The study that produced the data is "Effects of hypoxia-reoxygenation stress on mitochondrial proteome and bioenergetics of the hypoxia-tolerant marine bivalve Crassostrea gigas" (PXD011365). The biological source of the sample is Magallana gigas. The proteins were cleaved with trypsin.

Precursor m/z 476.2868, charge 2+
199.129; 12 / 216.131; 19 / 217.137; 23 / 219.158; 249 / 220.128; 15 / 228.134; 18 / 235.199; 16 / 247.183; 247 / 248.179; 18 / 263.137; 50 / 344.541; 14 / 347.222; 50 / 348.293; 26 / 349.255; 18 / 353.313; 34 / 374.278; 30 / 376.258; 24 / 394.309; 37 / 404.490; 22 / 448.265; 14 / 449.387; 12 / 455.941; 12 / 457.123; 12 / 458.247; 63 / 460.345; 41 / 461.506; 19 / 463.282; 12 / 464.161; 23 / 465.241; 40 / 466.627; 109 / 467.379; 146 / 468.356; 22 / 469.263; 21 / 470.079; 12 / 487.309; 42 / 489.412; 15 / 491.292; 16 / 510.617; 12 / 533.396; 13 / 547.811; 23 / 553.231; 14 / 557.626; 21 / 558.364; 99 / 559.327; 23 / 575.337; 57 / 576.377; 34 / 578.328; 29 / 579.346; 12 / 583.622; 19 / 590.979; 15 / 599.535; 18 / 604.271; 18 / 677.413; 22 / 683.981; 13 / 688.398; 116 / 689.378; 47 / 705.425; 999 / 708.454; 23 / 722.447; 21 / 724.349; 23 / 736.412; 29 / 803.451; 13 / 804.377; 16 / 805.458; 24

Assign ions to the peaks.
- y4, 487.309
- y5, 558.364
- y6, 705.425
- b4, 465.241
- b5, 578.328
- b6, 677.413
- b7, 805.458
- y6-NH3, 688.398
- a2, 219.158
- internal VQ, 228.134

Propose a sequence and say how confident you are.
FVFAIVQK
Estimated probability: 0.99

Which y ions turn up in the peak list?
y4, y5 and y6.